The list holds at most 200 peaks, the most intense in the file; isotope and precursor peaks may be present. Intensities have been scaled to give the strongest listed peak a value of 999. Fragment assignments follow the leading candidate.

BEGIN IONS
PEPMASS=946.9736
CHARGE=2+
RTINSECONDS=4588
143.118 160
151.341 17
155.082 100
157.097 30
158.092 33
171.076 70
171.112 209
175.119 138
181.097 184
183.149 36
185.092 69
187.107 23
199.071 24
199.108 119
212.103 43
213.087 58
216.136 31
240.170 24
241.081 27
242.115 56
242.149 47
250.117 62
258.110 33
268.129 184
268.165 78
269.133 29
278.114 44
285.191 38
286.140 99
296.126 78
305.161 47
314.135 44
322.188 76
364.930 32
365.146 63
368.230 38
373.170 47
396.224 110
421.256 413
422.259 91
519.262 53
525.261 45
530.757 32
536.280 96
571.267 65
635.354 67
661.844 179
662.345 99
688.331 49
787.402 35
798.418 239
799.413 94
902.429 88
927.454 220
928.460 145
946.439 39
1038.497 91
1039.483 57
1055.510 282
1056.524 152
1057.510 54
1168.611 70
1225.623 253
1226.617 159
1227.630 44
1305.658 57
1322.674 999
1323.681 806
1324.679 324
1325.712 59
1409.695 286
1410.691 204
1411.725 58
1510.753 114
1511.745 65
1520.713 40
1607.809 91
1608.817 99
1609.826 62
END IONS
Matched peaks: y1 (175.119), y2 (322.188), y3 (421.256), y4 (536.280), y5 (635.354), y6 (798.418), y7 (927.454), y8 (1055.510), y9 (1168.611), y10 (1225.623), y11 (1322.674), y11++ (661.844), y12 (1409.695), y13 (1510.753), y14 (1607.809), b2 (171.112), b3 (286.140), b6 (571.267), y1-NH3 (158.092), y2-NH3 (305.161), y4-NH3 (519.262), y8-NH3 (1038.497), y11-NH3 (1305.658), b3-H2O (268.129), a2 (143.118), PG internal (155.082), SP-CO internal (157.097), PT-H2O internal (181.097), SP internal (185.092), PT internal (199.108), DP internal (213.087), SPG internal (242.115), LQ internal (242.149), QE internal (258.110), PGL internal (268.165), DPT-H2O internal (296.126), DPT internal (314.135), PGLQ internal (396.224), PGLQEY internal (688.331), b3-H2O isotope (269.133), y3 isotope (422.259), y11++ isotope (662.345), y7 isotope (928.460), y10 isotope (1226.617), y10 2nd isotope (1227.630), y11 isotope (1323.681), y11 2nd isotope (1324.679), y12 isotope (1410.691), y13 isotope (1511.745), y14 isotope (1608.817), y14 2nd isotope (1609.826)
Putative peptide: GLDPTSPGLQEYVDVFR - confident
PTMs: none | Calculated monoisotopic mass: 1891.9316 Da | Bonds covered: 15 of 16 | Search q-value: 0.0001 | Source protein: Probable aspartate--tRNA ligase, cytoplasmic (MMYC01_206512, A0A175VYV2) | Protein positions: 524-540 | Taxon: Madurella mycetomatis | Measured neutral mass: 1891.933 Da | Order not shown by the fragments: G1-L2

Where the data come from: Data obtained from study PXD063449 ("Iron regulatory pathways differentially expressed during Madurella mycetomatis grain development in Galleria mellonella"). The sample was taken from Madurella mycetomatis. The sample: strain: MM55; material: mycelia; treatment: iron limitation; time: 7 days; medium: iron-deplete yeast nitrogen base with glucose and glutamine, pH 6.5; extract: SDS lysate, FASP tryptic digest. Enzyme: trypsin. The instrument in this experiment was Q Exactive; ions were fragmented by HCD.